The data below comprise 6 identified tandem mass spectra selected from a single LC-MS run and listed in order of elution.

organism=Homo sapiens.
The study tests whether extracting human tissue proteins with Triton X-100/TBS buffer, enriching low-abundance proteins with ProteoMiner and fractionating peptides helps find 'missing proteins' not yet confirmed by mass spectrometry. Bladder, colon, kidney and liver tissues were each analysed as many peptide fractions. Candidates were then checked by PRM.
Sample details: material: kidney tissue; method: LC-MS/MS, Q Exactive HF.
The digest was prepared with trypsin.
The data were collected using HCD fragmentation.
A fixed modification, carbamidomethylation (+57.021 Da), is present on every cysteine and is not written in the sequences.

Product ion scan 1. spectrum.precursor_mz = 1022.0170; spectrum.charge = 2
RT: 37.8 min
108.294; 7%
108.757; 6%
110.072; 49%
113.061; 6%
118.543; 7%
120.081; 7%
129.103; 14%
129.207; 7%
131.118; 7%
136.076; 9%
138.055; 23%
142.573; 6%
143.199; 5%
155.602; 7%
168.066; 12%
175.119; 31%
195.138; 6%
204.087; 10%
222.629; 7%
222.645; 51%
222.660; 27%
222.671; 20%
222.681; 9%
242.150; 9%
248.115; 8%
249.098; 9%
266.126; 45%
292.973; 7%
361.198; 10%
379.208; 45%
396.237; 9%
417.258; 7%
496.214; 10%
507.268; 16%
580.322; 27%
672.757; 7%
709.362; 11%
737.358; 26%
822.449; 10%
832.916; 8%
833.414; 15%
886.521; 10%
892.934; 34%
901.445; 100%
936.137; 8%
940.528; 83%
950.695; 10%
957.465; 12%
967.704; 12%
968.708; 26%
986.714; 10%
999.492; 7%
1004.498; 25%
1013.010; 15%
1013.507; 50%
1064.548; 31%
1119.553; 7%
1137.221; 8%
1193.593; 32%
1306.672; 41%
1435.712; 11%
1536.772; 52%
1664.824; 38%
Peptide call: LQHQTELENQLEYNKR, probability 0.99
Ion assignments:
108.294; 7% [n/a]
108.757; 6% [n/a]
110.072; 49% [immonium H]
113.061; 6% [n/a]
118.543; 7% [n/a]
120.081; 7% [n/a]
129.103; 14% [n/a]
129.207; 7% [n/a]
131.118; 7% [n/a]
136.076; 9% [immonium Y]
138.055; 23% [n/a]
142.573; 6% [n/a]
143.199; 5% [n/a]
155.602; 7% [n/a]
168.066; 12% [n/a]
175.119; 31% [y1]
195.138; 6% [n/a]
204.087; 10% [n/a]
222.629; 7% [n/a]
222.645; 51% [n/a]
222.660; 27% [n/a]
222.671; 20% [n/a]
222.681; 9% [n/a]
242.150; 9% [b2]
248.115; 8% [n/a]
249.098; 9% [n/a]
266.126; 45% [int(QH)]
292.973; 7% [n/a]
361.198; 10% [b3-H2O]
379.208; 45% [b3]
396.237; 9% [n/a]
417.258; 7% [y3]
496.214; 10% [int(HQTE)]
507.268; 16% [b4]
580.322; 27% [y4]
672.757; 7% [n/a]
709.362; 11% [y5]
737.358; 26% [b6]
822.449; 10% [y6]
832.916; 8% [y13++]
833.414; 15% [b7-NH3]
886.521; 10% [n/a]
892.934; 34% [y14-NH3++]
901.445; 100% [y14++]
936.137; 8% [n/a]
940.528; 83% [n/a]
950.695; 10% [n/a]
957.465; 12% [n/a]
967.704; 12% [n/a]
968.708; 26% [n/a]
986.714; 10% [n/a]
999.492; 7% [n/a]
1004.498; 25% [n/a]
1013.010; 15% [precursor-H2O++]
1013.507; 50% [precursor-NH3++]
1064.548; 31% [y8]
1119.553; 7% [n/a]
1137.221; 8% [n/a]
1193.593; 32% [y9]
1306.672; 41% [y10]
1435.712; 11% [y11]
1536.772; 52% [y12]
1664.824; 38% [y13]

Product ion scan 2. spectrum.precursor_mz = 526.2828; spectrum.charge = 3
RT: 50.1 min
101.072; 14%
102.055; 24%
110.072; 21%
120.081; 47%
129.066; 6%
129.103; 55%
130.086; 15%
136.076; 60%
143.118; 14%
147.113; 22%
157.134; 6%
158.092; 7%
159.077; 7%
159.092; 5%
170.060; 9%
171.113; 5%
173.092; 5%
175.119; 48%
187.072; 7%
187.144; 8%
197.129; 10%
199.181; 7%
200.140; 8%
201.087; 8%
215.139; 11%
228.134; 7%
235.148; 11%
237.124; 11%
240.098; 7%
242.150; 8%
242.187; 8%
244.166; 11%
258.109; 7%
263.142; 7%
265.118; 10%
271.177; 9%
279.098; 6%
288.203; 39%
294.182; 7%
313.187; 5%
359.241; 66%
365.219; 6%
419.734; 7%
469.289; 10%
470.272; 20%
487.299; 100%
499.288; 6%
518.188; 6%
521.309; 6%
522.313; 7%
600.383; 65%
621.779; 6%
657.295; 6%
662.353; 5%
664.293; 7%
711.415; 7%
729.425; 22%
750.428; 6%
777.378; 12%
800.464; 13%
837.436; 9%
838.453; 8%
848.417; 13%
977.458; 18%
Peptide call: LKEQYDAELQALR, probability 0.98
Ion assignments:
101.072; 14% [immonium Q]
102.055; 24% [immonium E]
110.072; 21% [n/a]
120.081; 47% [n/a]
129.066; 6% [n/a]
129.103; 55% [n/a]
130.086; 15% [n/a]
136.076; 60% [immonium Y]
143.118; 14% [n/a]
147.113; 22% [n/a]
157.134; 6% [n/a]
158.092; 7% [y1-NH3]
159.077; 7% [int(DA-CO)]
159.092; 5% [n/a]
170.060; 9% [n/a]
171.113; 5% [n/a]
173.092; 5% [int(AE-CO)]
175.119; 48% [y1]
187.072; 7% [int(DA)]
187.144; 8% [n/a]
197.129; 10% [n/a]
199.181; 7% [n/a]
200.140; 8% [n/a]
201.087; 8% [int(AE)]
215.139; 11% [n/a]
228.134; 7% [n/a]
235.148; 11% [n/a]
237.124; 11% [n/a]
240.098; 7% [int(EQ-H2O)]
242.150; 8% [int(LQ)]
242.187; 8% [b2]
244.166; 11% [n/a]
258.109; 7% [int(EQ)]
263.142; 7% [n/a]
265.118; 10% [n/a]
271.177; 9% [y2-NH3]
279.098; 6% [int(YD)]
288.203; 39% [y2]
294.182; 7% [n/a]
313.187; 5% [int(LQA)]
359.241; 66% [y3]
365.219; 6% [y6++]
419.734; 7% [n/a]
469.289; 10% [y4-H2O]
470.272; 20% [y4-NH3]
487.299; 100% [y4]
499.288; 6% [b4]
518.188; 6% [n/a]
521.309; 6% [n/a]
522.313; 7% [n/a]
600.383; 65% [y5]
621.779; 6% [n/a]
657.295; 6% [n/a]
662.353; 5% [b5]
664.293; 7% [n/a]
711.415; 7% [y6-H2O]
729.425; 22% [y6]
750.428; 6% [n/a]
777.378; 12% [b6]
800.464; 13% [y7]
837.436; 9% [n/a]
838.453; 8% [n/a]
848.417; 13% [b7]
977.458; 18% [b8]

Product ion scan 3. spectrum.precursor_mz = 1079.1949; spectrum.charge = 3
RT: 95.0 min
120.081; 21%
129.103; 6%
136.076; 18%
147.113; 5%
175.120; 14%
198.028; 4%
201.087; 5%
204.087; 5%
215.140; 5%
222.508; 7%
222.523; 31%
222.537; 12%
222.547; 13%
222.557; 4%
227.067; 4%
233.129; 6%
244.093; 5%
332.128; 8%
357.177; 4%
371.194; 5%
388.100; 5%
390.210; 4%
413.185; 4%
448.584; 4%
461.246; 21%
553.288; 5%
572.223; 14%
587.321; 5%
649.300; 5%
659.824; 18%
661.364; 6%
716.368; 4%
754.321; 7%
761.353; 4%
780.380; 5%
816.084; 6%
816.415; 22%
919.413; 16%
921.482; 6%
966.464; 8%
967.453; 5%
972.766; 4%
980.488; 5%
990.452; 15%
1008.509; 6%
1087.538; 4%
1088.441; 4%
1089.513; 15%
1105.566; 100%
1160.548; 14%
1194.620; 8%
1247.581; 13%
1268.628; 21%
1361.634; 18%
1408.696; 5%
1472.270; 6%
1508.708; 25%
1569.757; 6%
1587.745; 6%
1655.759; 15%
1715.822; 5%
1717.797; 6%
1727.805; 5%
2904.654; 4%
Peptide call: LAGMTLTYDPTTAAIQN[Deamidated]GFYPSPYSIATNR, probability 0.90
Ion assignments:
120.081; 21% [immonium F]
129.103; 6% [n/a]
136.076; 18% [immonium Y]
147.113; 5% [n/a]
175.120; 14% [y1]
198.028; 4% [n/a]
201.087; 5% [n/a]
204.087; 5% [n/a]
215.140; 5% [int(TL)]
222.508; 7% [n/a]
222.523; 31% [n/a]
222.537; 12% [n/a]
222.547; 13% [n/a]
222.557; 4% [n/a]
227.067; 4% [n/a]
233.129; 6% [n/a]
244.093; 5% [int(QN[Deamidated])]
332.128; 8% [n/a]
357.177; 4% [int(IQN[Deamidated])]
371.194; 5% [int(PTTA)]
388.100; 5% [n/a]
390.210; 4% [y3]
413.185; 4% [n/a]
448.584; 4% [n/a]
461.246; 21% [y4]
553.288; 5% [y10++]
572.223; 14% [n/a]
587.321; 5% [b6]
649.300; 5% [n/a]
659.824; 18% [n/a]
661.364; 6% [y6]
716.368; 4% [n/a]
754.321; 7% [n/a]
761.353; 4% [n/a]
780.380; 5% [n/a]
816.084; 6% [n/a]
816.415; 22% [n/a]
919.413; 16% [n/a]
921.482; 6% [y8]
966.464; 8% [b9]
967.453; 5% [n/a]
972.766; 4% [n/a]
980.488; 5% [n/a]
990.452; 15% [n/a]
1008.509; 6% [y9]
1087.538; 4% [n/a]
1088.441; 4% [n/a]
1089.513; 15% [n/a]
1105.566; 100% [y10]
1160.548; 14% [n/a]
1194.620; 8% [n/a]
1247.581; 13% [n/a]
1268.628; 21% [y11]
1361.634; 18% [n/a]
1408.696; 5% [n/a]
1472.270; 6% [n/a]
1508.708; 25% [n/a]
1569.757; 6% [y14-H2O]
1587.745; 6% [y14]
1655.759; 15% [n/a]
1715.822; 5% [y15]
1717.797; 6% [n/a]
1727.805; 5% [n/a]
2904.654; 4% [n/a]

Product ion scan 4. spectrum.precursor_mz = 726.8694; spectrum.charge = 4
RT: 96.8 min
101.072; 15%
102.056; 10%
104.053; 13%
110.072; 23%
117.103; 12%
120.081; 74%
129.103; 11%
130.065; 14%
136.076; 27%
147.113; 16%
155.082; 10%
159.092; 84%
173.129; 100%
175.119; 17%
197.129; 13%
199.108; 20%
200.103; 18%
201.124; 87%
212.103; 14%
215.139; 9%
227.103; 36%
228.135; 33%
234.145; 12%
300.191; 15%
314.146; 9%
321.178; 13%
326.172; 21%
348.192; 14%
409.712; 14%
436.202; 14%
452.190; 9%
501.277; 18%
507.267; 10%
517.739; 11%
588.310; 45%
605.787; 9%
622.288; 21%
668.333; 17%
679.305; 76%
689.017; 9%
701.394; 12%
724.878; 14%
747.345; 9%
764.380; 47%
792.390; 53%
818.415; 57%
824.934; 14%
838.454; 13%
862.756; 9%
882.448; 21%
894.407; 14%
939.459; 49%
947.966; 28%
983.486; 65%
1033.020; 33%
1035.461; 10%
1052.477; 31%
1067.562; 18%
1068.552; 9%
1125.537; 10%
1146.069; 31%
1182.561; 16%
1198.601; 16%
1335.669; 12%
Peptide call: SLVQANPEVAMDSIIHMTQHISPTQR as its M+1 isotope, probability 0.90
Ion assignments:
101.072; 15% [immonium Q]
102.056; 10% [immonium E]
104.053; 13% [immonium M]
110.072; 23% [immonium H]
117.103; 12% [n/a]
120.081; 74% [n/a]
129.103; 11% [n/a]
130.065; 14% [n/a]
136.076; 27% [n/a]
147.113; 16% [n/a]
155.082; 10% [n/a]
159.092; 84% [n/a]
173.129; 100% [a2]
175.119; 17% [y1]
197.129; 13% [n/a]
199.108; 20% [int(PT)]
200.103; 18% [int(QA)]
201.124; 87% [b2]
212.103; 14% [int(NP)]
215.139; 9% [n/a]
227.103; 36% [int(PE)]
228.135; 33% [int(VQ)]
234.145; 12% [n/a]
300.191; 15% [b3]
314.146; 9% [int(QAN)]
321.178; 13% [n/a]
326.172; 21% [int(PEV)]
348.192; 14% [n/a]
409.712; 14% [n/a]
436.202; 14% [n/a]
452.190; 9% [n/a]
501.277; 18% [y4]
507.267; 10% [n/a]
517.739; 11% [n/a]
588.310; 45% [y5]
605.787; 9% [n/a]
622.288; 21% [n/a]
668.333; 17% [y11++]
679.305; 76% [n/a]
689.017; 9% [y18+++]
701.394; 12% [y6]
724.878; 14% [y12++]
747.345; 9% [n/a]
764.380; 47% [y20+++]
792.390; 53% [n/a]
818.415; 57% [n/a]
824.934; 14% [y14++]
838.454; 13% [y7]
862.756; 9% [n/a]
882.448; 21% [y15++]
894.407; 14% [n/a]
939.459; 49% [y16-NH3++]
947.966; 28% [y16++]
983.486; 65% [y17++]
1033.020; 33% [y18++]
1035.461; 10% [n/a]
1052.477; 31% [n/a]
1067.562; 18% [y9]
1068.552; 9% [n/a]
1125.537; 10% [n/a]
1146.069; 31% [y20++]
1182.561; 16% [n/a]
1198.601; 16% [y10]
1335.669; 12% [y11]
Probable second peptide in the scan: QGHEPPTFTGWFLGWDSSK/3 at m/z 726.34, with y1 147.113, y2 234.145, y3 321.178, y4 436.202, b4 452.190, y5 622.288, y6 679.305, b7 747.345, y7 792.390, b8 894.407, b10 1052.477, y9 1125.537, y10 1182.561

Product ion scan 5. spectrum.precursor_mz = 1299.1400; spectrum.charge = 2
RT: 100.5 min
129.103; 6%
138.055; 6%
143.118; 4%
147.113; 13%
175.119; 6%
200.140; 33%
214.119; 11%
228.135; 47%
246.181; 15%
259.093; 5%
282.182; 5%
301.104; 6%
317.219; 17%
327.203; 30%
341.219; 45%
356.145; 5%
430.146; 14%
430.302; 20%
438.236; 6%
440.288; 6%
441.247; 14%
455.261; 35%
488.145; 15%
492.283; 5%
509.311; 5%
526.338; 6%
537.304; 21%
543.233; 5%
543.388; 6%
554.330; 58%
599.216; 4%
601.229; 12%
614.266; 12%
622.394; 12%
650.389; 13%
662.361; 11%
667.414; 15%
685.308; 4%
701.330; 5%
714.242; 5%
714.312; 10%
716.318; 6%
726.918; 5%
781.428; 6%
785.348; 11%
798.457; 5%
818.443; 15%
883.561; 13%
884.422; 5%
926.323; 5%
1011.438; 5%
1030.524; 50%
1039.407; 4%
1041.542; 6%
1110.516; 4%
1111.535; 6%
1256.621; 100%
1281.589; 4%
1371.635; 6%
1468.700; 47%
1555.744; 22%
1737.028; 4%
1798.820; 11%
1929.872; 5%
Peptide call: NLINVLMNESPDPEPDCDILAVK as its M+1 isotope, probability 0.90
Ion assignments:
129.103; 6% [y1-H2O]
138.055; 6% [n/a]
143.118; 4% [n/a]
147.113; 13% [y1]
175.119; 6% [n/a]
200.140; 33% [a2]
214.119; 11% [int(NV)]
228.135; 47% [b2]
246.181; 15% [y2]
259.093; 5% [n/a]
282.182; 5% [n/a]
301.104; 6% [n/a]
317.219; 17% [y3]
327.203; 30% [int(INV)]
341.219; 45% [b3]
356.145; 5% [n/a]
430.146; 14% [n/a]
430.302; 20% [y4]
438.236; 6% [b4-NH3]
440.288; 6% [int(LINV)]
441.247; 14% [n/a]
455.261; 35% [b4]
488.145; 15% [int(PDCD)]
492.283; 5% [n/a]
509.311; 5% [n/a]
526.338; 6% [a5]
537.304; 21% [b5-NH3]
543.233; 5% [n/a]
543.388; 6% [y5]
554.330; 58% [b5]
599.216; 4% [int(PEPDC)]
601.229; 12% [int(PDCDI)]
614.266; 12% [n/a]
622.394; 12% [n/a]
650.389; 13% [b6-NH3]
662.361; 11% [n/a]
667.414; 15% [b6]
685.308; 4% [n/a]
701.330; 5% [n/a]
714.242; 5% [int(PEPDCD)]
714.312; 10% [int(PDCDIL)]
716.318; 6% [n/a]
726.918; 5% [n/a]
781.428; 6% [b7-NH3]
785.348; 11% [n/a]
798.457; 5% [b7]
818.443; 15% [y7]
883.561; 13% [n/a]
884.422; 5% [n/a]
926.323; 5% [n/a]
1011.438; 5% [n/a]
1030.524; 50% [y9]
1039.407; 4% [n/a]
1041.542; 6% [b9]
1110.516; 4% [n/a]
1111.535; 6% [n/a]
1256.621; 100% [y11]
1281.589; 4% [n/a]
1371.635; 6% [n/a]
1468.700; 47% [y13]
1555.744; 22% [y14]
1737.028; 4% [n/a]
1798.820; 11% [y16]
1929.872; 5% [y17]

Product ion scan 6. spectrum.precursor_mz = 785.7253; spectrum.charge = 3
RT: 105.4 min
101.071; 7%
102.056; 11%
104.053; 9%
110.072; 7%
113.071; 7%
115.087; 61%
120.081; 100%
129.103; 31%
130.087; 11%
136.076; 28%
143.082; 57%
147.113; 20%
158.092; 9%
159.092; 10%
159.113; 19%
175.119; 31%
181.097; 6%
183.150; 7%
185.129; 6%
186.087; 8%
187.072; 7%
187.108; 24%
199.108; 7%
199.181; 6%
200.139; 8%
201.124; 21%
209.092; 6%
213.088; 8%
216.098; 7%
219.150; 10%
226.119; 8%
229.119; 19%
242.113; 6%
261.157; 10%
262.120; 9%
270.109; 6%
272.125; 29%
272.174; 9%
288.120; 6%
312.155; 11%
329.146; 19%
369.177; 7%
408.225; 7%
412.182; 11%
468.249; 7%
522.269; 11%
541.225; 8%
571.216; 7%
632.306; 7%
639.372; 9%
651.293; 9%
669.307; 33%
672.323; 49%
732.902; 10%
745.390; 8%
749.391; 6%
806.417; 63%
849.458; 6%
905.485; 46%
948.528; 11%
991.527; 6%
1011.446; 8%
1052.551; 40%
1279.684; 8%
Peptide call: [Carbamyl]-VEGTEPTTAFNLFVGNLNFNK, probability 0.99
Ion assignments:
101.071; 7% [n/a]
102.056; 11% [immonium E]
104.053; 9% [n/a]
110.072; 7% [n/a]
113.071; 7% [n/a]
115.087; 61% [a1]
120.081; 100% [immonium F]
129.103; 31% [y1-H2O]
130.087; 11% [y1-NH3]
136.076; 28% [n/a]
143.082; 57% [b1]
147.113; 20% [y1]
158.092; 9% [n/a]
159.092; 10% [n/a]
159.113; 19% [n/a]
175.119; 31% [n/a]
181.097; 6% [int(PT-H2O)]
183.150; 7% [n/a]
185.129; 6% [n/a]
186.087; 8% [n/a]
187.072; 7% [int(EG)]
187.108; 24% [n/a]
199.108; 7% [int(PT)]
199.181; 6% [n/a]
200.139; 8% [n/a]
201.124; 21% [n/a]
209.092; 6% [n/a]
213.088; 8% [n/a]
216.098; 7% [n/a]
219.150; 10% [n/a]
226.119; 8% [n/a]
229.119; 19% [n/a]
242.113; 6% [n/a]
261.157; 10% [y2]
262.120; 9% [int(FN)]
270.109; 6% [int(EGT-H2O)]
272.125; 29% [b2]
272.174; 9% [n/a]
288.120; 6% [int(EGT)]
312.155; 11% [n/a]
329.146; 19% [b3]
369.177; 7% [n/a]
408.225; 7% [y3]
412.182; 11% [b4-H2O]
468.249; 7% [n/a]
522.269; 11% [y4]
541.225; 8% [b5-H2O]
571.216; 7% [n/a]
632.306; 7% [int(PTTAFN)]
639.372; 9% [n/a]
651.293; 9% [n/a]
669.307; 33% [n/a]
672.323; 49% [n/a]
732.902; 10% [n/a]
745.390; 8% [n/a]
749.391; 6% [y6]
806.417; 63% [y7]
849.458; 6% [n/a]
905.485; 46% [y8]
948.528; 11% [n/a]
991.527; 6% [n/a]
1011.446; 8% [n/a]
1052.551; 40% [y9]
1279.684; 8% [y11]